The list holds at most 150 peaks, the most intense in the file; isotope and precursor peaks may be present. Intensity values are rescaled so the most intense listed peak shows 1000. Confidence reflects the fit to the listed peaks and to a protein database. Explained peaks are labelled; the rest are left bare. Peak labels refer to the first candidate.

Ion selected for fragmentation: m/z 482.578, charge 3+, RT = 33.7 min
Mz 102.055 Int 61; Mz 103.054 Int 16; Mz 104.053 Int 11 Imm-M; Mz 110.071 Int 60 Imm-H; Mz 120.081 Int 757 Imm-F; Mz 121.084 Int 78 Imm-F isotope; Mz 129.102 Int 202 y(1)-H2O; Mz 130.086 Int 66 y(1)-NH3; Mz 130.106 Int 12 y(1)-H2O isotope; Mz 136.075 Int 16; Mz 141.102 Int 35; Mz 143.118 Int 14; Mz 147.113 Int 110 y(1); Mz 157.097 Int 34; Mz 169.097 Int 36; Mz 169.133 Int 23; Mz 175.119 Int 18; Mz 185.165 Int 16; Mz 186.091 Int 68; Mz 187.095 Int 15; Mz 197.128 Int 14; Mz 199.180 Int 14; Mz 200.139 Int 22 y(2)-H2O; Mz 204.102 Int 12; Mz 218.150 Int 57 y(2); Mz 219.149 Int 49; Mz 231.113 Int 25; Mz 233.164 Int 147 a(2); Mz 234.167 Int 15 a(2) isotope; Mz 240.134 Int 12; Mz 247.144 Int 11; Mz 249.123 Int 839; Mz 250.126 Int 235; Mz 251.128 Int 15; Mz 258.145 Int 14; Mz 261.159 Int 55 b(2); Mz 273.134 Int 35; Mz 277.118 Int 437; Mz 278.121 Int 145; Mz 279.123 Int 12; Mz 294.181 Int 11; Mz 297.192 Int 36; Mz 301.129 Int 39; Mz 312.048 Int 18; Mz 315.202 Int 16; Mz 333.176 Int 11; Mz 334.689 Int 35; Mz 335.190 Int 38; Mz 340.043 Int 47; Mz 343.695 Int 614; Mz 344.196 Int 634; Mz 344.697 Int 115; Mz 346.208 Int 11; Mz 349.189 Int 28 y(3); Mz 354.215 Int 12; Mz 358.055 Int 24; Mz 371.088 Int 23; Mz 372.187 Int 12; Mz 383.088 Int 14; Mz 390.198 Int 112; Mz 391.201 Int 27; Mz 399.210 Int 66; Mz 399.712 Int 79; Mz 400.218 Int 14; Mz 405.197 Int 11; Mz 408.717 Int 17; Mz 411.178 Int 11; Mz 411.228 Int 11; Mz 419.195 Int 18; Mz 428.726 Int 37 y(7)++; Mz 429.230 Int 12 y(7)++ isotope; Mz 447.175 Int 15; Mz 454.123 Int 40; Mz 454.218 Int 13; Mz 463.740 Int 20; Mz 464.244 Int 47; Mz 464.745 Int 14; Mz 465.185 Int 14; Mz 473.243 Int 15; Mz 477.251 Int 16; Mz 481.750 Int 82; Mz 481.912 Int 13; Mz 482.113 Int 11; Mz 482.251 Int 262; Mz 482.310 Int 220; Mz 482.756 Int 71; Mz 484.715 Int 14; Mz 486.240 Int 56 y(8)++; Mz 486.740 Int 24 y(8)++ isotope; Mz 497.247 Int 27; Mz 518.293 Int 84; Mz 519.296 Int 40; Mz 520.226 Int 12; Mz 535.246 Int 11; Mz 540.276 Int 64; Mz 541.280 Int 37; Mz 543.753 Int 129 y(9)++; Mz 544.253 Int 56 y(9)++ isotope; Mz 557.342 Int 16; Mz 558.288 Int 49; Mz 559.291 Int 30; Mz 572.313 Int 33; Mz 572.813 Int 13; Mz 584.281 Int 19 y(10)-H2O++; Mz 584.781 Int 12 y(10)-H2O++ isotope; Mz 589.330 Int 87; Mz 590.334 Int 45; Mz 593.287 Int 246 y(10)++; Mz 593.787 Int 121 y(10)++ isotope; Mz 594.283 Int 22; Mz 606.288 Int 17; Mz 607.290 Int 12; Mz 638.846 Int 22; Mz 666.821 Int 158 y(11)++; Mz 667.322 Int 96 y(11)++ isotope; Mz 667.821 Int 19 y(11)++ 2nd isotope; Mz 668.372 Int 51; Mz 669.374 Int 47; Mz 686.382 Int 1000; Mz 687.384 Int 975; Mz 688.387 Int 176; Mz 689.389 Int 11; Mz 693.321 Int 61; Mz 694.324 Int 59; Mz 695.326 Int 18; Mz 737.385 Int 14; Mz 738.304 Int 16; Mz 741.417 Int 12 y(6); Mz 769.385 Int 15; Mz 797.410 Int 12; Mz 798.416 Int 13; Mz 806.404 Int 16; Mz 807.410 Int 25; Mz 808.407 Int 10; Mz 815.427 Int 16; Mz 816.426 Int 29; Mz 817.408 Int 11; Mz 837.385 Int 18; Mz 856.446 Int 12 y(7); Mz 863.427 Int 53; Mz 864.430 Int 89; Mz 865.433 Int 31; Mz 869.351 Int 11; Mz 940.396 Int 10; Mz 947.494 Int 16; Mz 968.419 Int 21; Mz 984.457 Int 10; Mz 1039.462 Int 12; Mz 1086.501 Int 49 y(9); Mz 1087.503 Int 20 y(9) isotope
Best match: IFVN(deam)DDRHVMAK (0.99)
Elemental formula: C63H100N18O19S | Monoisotopic mass: 1444.7133 Da | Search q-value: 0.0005 | Protein match: Interleukin enhancer-binding factor 3 (ILF3, Q12906) | Stretches of unproven order: R7-V9

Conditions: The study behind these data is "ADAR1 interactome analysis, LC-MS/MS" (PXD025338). Sample source (organism): Homo sapiens. Experimental condition: strain: HEK-293T; material: cells. Enzyme: trypsin. Spectra were acquired by HCD fragmentation; the instrument was Q Exactive.